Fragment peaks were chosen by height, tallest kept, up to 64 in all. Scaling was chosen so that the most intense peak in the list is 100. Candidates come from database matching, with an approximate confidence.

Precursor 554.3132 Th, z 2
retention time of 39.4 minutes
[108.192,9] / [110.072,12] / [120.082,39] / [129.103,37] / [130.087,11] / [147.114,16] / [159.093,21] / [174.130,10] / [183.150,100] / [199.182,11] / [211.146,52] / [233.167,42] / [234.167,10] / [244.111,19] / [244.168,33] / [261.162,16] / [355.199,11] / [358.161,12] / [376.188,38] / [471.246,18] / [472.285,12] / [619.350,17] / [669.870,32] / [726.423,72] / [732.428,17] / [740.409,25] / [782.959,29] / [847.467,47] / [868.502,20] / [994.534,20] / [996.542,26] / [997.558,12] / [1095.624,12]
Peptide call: LFDIFVEPK
Match probability: 0.99
Mods: none
Calculated mass: 1106.6012 Da
Error: +9.6 ppm
Share of listed intensity explained: 39%
Bonds covered: 7 of 8
Marked peaks: [(120.082, "F immonium"), (129.103, "y1-18"), (130.087, "y1-17"), (147.114, "y1"), (233.167, "a2"), (244.168, "y2"), (261.162, "b2"), (355.199, "y3-18"), (376.188, "b3"), (472.285, "y4"), (619.350, "y5"), (847.467, "y7"), (994.534, "y8")]

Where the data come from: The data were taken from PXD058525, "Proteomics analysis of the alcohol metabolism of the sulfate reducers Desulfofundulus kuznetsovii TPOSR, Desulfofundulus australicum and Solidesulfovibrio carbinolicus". The sample: material: cells; genotype: wild type; treatment: electron donor: methanol; dose: 20 mM; medium: sulfate basal medium with cobalt and vitamin B12; time: mid-exponential phase. The proteins underwent trypsin digestion. Acquisition: HCD on Orbitrap Exploris 480.